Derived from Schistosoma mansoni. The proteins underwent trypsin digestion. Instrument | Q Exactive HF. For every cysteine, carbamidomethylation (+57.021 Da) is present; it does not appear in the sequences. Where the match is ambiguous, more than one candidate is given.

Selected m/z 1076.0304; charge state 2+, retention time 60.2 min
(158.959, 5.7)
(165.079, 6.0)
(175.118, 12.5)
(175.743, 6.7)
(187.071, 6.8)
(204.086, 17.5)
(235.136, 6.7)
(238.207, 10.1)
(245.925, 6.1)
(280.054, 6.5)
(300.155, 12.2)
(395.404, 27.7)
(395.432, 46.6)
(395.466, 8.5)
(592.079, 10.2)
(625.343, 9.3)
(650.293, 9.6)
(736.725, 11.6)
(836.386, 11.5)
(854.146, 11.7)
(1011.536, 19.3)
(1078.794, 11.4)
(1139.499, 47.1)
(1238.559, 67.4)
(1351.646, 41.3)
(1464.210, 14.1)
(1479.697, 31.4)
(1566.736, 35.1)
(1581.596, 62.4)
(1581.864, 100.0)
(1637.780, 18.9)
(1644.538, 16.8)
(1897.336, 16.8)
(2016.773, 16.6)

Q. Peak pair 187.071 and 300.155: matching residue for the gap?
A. The match is leucine or isoleucine (L/I): gap 113.084, residue mass 113.084.

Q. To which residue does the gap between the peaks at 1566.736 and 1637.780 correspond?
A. The spacing comes out at 71.044. That corresponds to alanine (A), residue mass 71.037.

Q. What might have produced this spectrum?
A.
1. EGIITASQIVSTDSVSEVCR [99%]

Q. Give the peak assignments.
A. 1238.56 [y11], 1139.50 [y10], 1351.65 [y12], 1566.74 [y14], 1479.70 [y13], 1637.78 [y15], 175.12 [y1], 300.16 [b3], 836.39 [y7], 650.29 [y5], 187.07 [b2]

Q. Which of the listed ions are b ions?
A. b2 and b3.

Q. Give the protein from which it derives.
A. VHS-domain-containing protein (A0A5K4FER3), residues 137 to 156.